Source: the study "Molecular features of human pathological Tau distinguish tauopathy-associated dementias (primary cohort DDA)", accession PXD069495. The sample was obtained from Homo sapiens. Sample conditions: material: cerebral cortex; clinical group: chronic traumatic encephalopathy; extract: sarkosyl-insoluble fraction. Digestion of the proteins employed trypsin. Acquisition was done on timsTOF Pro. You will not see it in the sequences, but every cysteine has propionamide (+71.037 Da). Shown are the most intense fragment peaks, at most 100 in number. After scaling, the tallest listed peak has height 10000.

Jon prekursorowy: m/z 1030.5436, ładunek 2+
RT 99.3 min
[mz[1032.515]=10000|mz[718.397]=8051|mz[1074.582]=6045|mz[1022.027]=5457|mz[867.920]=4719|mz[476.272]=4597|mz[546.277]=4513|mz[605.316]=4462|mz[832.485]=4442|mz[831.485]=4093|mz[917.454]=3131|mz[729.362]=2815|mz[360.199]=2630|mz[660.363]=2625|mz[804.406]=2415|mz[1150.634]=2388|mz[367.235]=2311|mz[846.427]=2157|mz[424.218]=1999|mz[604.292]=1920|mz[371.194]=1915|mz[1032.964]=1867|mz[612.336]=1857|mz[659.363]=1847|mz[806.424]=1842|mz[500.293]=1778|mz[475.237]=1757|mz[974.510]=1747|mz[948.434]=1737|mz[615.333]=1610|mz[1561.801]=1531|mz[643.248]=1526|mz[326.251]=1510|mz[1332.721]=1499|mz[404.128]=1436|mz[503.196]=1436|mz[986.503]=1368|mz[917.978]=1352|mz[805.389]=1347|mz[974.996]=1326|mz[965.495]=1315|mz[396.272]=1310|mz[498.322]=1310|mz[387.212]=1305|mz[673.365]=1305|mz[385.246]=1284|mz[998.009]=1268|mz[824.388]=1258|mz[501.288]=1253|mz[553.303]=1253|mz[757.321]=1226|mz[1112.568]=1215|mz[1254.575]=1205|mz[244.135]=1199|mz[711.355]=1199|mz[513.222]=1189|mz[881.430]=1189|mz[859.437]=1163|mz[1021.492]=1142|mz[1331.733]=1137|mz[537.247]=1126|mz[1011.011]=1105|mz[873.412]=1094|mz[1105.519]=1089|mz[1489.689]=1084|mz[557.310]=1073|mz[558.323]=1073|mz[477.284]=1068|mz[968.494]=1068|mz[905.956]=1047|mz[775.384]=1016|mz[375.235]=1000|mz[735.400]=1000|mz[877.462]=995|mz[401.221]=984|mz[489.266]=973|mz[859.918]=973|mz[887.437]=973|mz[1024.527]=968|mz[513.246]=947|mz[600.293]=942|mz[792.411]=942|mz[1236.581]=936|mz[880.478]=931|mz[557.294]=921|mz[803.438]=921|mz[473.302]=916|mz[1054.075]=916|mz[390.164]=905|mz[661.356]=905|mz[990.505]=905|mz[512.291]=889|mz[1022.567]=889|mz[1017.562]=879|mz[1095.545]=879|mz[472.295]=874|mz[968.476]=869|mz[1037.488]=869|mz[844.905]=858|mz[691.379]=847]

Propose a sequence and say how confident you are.
ILVCGGDGTVGWILETIDK - high

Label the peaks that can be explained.
y4 = 476.27, y5 = 605.32, y6 = 718.40, y7 = 831.49, y8 = 1017.56, y9 = 1074.58, y12 = 1331.73, y16++ = 867.92, y17++ = 917.45, b4 = 500.29, b5 = 557.31, b7 = 729.36, b9 = 887.44, b10 = 986.50, y18-NH3++ = 965.50, b7-H2O = 711.36, b10-H2O = 968.49, a4 = 472.30, a9 = 859.44, p-NH3++ = 1022.03

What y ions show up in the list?
y4, y5, y6, y7, y8, y9, y12, y16 and y17.

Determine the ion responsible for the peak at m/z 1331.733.
m/z 1331.733 = y12; the last 12 residues (GTVGWILETIDK), charge 1+.

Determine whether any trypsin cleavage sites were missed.
No, none.